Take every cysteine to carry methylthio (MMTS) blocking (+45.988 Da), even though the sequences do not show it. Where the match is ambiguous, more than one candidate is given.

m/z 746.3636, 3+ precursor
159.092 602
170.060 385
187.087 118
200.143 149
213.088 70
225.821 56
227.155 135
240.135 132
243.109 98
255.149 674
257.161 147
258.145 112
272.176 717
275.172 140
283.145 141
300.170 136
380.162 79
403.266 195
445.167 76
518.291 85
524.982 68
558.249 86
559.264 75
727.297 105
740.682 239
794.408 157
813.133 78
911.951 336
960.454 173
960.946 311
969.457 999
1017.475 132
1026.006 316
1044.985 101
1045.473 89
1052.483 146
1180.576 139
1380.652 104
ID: WLDSNQLAEKEEFEDKQK
P(correct): 99%
Elemental formula: C98H149N25O35 | Calculated mass: 2236.0648 Da | Precursor error: +1.9 ppm | Intensity explained: 69% | Bonds covered: 10 of 17 | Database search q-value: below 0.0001 | Neutral mass: 2236.069 Da
Marked peaks:
* 159.092 = imm. W
* 243.109 = int(NQ)
* 257.161 = y2-H2O+
* 258.145 = y2-NH3+
* 272.176 = a2+
* 275.172 = y2+
* 300.170 = b2+
* 403.266 = y3+
* 445.167 = int(DSNQ)
* 518.291 = y4+
* 727.297 = b6-NH3+
* 740.682 = precursor-NH3+++
* 794.408 = y6+
* 911.951 = y15++
* 960.454 = y16-H2O++
* 960.946 = y16-NH3++
* 969.457 = y16++
* 1017.475 = y17-NH3++
* 1026.006 = y17++
* 1052.483 = y8+
* 1180.576 = y9+
* 1380.652 = y11+

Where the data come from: The material is from Diaphorina citri. Enzyme used for proteolysis: trypsin. Spectra from Q Exactive.